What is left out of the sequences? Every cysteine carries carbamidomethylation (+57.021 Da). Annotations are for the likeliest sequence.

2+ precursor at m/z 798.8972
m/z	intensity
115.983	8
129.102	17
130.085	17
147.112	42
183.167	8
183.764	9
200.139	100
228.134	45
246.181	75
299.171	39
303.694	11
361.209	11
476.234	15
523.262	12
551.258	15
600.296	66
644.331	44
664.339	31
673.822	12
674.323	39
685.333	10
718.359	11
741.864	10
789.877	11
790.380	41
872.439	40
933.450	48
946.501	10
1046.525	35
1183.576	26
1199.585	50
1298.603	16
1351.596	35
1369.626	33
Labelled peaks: 147.11 y1, 246.18 y2, 361.21 y3, 476.23 y4, 718.36 y6, 933.45 y8, 1046.53 y9, 1183.58 y10, 1298.60 y11, 685.33 y12^2+, 741.86 y13^2+, 228.13 b2, 299.17 b3, 551.26 b5, 664.34 b6, 1351.60 b12, 129.10 y1-H2O, 130.09 y1-NH3, 200.14 a2, 523.26 a5, 790.38 parent-NH3^2+
Sequences that fit: {"NIADHINTLEDDVK": "99%"}
Modified residues: none
Calculated mass: 1595.7791 Da
Precursor mass error: +0.5 ppm
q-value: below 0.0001
Protein: Protein translocase subunit SecA (secA, A0A9R0UD92)
Protein positions: 20-33
Species: Amycolatopsis mediterranei
Precursor neutral mass: 1595.780 Da
Order not fixed by the main ion series: N7-T8, L9-E10

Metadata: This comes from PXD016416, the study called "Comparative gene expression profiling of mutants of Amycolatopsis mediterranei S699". The sample was prepared from Amycolatopsis mediterranei S699. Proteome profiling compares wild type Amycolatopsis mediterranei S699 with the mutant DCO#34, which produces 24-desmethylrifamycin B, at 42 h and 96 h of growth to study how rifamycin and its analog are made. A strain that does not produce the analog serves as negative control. Digested with trypsin. Which instrument? Q Exactive.